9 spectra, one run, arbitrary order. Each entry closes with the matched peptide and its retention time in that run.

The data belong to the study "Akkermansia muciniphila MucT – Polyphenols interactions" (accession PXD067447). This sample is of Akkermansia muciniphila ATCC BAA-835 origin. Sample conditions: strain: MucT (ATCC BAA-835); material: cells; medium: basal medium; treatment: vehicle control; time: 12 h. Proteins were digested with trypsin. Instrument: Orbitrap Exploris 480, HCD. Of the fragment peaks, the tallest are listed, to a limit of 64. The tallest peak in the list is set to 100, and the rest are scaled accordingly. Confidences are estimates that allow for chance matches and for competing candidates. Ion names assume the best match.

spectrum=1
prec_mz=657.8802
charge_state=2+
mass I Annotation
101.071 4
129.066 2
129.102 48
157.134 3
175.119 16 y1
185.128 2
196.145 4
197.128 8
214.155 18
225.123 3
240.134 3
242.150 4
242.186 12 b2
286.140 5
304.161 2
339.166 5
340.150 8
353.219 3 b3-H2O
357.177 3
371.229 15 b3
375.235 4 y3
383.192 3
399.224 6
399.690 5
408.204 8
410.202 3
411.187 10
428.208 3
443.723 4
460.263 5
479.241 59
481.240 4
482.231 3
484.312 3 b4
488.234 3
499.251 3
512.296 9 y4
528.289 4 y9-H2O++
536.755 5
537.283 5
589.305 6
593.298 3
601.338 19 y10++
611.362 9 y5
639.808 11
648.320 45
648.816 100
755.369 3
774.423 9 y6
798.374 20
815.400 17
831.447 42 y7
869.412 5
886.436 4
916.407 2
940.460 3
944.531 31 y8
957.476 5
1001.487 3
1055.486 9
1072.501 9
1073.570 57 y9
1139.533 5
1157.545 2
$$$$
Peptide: LKELGYVHTVR
Probability: 99%
Recorded at 15.1 min

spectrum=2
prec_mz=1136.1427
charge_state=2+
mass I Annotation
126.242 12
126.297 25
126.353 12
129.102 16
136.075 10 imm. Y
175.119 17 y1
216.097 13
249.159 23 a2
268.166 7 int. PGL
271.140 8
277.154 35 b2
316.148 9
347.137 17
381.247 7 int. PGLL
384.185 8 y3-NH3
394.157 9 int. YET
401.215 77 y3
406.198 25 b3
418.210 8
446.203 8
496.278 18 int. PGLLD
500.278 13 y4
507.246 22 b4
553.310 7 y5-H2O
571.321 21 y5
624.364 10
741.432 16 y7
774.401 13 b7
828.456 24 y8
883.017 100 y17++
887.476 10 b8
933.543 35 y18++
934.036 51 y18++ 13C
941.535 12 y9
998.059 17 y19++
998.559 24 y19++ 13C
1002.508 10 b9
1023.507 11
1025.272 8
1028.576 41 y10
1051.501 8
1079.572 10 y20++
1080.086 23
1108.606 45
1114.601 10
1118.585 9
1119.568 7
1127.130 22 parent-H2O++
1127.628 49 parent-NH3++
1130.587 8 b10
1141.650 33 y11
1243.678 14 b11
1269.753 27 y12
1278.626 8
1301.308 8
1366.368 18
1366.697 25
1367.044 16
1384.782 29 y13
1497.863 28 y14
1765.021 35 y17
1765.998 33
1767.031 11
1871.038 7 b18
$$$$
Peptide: IYETPGLLDKLSLSGIAVPER
Probability: 90%
Recorded at 39.9 min

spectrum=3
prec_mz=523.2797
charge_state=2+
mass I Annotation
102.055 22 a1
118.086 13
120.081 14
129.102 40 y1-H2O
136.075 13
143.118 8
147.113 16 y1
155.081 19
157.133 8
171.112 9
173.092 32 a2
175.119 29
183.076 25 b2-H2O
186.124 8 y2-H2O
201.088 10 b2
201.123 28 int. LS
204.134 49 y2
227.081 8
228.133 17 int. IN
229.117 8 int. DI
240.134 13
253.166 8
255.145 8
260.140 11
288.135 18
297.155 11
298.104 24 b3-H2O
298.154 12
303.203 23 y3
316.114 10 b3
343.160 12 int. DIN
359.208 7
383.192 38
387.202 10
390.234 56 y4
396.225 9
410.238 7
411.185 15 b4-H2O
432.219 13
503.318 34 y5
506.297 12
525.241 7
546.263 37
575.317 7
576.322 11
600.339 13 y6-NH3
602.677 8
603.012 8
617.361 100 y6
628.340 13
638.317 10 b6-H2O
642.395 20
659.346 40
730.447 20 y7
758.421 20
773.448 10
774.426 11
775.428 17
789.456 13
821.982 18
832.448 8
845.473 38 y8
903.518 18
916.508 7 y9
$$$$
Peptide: EADINLSVGK
Probability: 99%
Recorded at 20.5 min

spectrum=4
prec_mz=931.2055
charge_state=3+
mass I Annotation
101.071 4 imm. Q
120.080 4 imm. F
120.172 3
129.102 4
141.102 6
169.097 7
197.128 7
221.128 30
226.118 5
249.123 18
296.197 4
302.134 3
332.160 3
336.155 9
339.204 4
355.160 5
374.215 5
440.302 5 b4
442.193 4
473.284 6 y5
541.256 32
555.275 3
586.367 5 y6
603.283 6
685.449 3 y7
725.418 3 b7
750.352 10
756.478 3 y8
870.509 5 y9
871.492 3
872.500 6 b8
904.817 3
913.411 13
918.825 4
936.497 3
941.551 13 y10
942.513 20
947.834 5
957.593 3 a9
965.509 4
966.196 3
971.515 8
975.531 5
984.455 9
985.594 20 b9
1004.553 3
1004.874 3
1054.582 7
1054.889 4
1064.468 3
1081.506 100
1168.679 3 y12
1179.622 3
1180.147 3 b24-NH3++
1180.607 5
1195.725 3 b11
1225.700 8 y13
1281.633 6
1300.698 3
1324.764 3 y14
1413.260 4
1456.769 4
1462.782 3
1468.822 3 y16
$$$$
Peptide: RGIIPSTFLPLQSGVGNIANAVLGALGR
Probability: 99%
Recorded at 56.1 min

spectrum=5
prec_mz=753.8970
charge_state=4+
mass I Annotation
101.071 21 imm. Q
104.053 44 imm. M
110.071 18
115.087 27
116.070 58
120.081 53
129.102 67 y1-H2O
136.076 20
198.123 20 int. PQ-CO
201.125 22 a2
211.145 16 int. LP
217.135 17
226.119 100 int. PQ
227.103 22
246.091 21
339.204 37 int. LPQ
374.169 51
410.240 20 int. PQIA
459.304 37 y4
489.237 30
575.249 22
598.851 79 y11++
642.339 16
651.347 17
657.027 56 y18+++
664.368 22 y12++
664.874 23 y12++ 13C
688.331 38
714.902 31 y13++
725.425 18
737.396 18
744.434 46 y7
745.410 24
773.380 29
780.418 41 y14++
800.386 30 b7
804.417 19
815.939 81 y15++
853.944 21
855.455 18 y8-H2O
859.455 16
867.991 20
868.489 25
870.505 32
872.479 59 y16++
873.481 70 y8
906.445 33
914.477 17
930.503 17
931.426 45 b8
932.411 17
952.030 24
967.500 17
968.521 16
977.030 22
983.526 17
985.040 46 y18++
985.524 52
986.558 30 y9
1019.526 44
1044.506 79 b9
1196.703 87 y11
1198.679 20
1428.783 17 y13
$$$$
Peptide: DLQKEEGMLPQIAMTMPLLEGLDGVRK
Probability: 99%
Recorded at 50.3 min

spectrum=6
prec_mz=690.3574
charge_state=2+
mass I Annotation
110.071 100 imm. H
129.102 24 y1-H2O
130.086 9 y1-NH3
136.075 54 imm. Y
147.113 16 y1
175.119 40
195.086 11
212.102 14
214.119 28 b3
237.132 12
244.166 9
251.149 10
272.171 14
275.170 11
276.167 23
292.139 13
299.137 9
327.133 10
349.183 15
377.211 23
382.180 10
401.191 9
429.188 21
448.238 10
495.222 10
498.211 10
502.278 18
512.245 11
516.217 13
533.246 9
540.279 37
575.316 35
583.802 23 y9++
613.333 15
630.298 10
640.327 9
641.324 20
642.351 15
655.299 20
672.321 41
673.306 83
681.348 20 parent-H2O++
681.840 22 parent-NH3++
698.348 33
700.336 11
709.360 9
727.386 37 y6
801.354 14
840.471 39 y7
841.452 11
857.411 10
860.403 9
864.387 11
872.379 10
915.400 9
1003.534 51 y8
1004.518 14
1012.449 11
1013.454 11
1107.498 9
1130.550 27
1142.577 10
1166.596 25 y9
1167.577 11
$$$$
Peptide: GGVYYINSHNKK
Probability: 99%
Recorded at 10.0 min

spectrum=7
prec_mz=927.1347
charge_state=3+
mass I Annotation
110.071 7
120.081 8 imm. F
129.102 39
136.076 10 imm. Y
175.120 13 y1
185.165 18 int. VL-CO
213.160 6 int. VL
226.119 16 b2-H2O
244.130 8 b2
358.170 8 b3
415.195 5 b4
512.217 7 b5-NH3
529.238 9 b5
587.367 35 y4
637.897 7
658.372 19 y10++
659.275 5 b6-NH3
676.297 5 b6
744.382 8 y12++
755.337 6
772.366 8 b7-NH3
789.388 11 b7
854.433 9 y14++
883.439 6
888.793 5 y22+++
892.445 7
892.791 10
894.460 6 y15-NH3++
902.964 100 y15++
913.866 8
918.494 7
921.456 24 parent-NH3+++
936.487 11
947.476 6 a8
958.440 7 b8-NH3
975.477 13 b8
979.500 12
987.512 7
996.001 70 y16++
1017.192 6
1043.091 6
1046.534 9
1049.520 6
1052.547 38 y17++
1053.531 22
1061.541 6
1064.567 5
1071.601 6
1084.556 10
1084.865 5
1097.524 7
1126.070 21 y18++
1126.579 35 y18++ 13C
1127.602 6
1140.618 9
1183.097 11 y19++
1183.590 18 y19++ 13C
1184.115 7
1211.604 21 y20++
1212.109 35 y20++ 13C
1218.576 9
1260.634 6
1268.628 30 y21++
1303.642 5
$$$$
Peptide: DKNGNFIWPGYGDNMRVLDWILR
Probability: 99%
Recorded at 51.8 min

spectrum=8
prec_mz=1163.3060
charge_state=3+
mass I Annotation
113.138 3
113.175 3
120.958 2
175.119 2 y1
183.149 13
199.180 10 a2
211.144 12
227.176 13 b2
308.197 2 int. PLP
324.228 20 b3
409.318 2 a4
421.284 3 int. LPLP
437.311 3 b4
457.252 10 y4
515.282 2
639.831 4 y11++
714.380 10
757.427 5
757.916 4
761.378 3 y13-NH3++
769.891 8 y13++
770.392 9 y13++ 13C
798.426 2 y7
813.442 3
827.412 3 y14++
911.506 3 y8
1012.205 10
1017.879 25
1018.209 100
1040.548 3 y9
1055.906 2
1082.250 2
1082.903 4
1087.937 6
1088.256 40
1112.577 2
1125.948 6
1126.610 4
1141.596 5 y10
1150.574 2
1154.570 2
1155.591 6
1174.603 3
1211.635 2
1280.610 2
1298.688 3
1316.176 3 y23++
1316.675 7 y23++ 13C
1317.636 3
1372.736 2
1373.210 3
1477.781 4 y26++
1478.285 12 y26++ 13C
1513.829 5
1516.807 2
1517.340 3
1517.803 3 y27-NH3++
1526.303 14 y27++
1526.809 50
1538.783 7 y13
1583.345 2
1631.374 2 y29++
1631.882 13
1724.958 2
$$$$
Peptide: ILPLPPILPTRPILQGDDPYHTELNQVPANR
Probability: 99%
Recorded at 39.4 min

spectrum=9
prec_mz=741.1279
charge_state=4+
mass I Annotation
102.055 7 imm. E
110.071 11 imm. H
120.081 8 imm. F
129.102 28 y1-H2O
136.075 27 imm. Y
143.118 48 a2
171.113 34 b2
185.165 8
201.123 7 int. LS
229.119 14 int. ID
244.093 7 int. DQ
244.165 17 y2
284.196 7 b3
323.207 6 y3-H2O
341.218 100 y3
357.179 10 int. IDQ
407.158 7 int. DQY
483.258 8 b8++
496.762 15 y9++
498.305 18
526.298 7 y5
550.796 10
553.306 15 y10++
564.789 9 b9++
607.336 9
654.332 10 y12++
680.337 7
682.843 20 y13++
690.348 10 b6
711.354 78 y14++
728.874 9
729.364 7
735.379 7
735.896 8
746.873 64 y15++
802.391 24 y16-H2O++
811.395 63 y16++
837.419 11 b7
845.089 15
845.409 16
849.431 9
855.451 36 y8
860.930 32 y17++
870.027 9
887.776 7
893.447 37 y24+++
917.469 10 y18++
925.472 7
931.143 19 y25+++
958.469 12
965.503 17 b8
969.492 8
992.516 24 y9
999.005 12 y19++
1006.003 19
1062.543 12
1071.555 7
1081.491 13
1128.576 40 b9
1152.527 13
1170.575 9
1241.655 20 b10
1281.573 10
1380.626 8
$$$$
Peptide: AVIDQYFKYLVEAGGSDLHLSEGQPPK
Probability: 99%
Recorded at 46.2 min